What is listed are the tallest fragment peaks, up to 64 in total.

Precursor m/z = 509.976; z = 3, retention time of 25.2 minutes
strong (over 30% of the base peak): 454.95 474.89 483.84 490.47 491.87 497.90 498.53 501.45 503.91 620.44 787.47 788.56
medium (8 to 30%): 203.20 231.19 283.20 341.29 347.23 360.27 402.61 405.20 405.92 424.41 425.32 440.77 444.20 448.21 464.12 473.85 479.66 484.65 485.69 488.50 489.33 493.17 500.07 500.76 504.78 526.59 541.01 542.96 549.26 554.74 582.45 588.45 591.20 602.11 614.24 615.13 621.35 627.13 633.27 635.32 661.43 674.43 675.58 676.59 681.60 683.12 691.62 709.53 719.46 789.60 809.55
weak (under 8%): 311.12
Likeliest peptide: KVLLAGVGAVATTAEK
Est. probability: 0.99
Calculated mass: 1526.9032 Da | Intensity explained: 30% | Bonds covered: 9 of 15
Peak labels:
b10(2+) 454.95
y6 620.44
b11(2+) 490.47
b15(2+) or y15-H2O(2+) 691.62
y5 549.26
y7 719.46
b6 582.45
b7 681.60
y6 13C 621.35
b12(2+) 541.01
y9(2+) 424.41
b14(2+) 627.13
y10(2+) 473.85
b9 809.55
b3 341.29
y3 347.23
y4 448.21
y6(2+) 311.12

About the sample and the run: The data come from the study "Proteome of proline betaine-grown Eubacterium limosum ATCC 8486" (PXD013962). Source species: Eubacterium limosum. The proteins underwent trypsin digestion. Mass spectrometer: Orbitrap Fusion. MS2 resolution: low (0.5 m/z tolerance).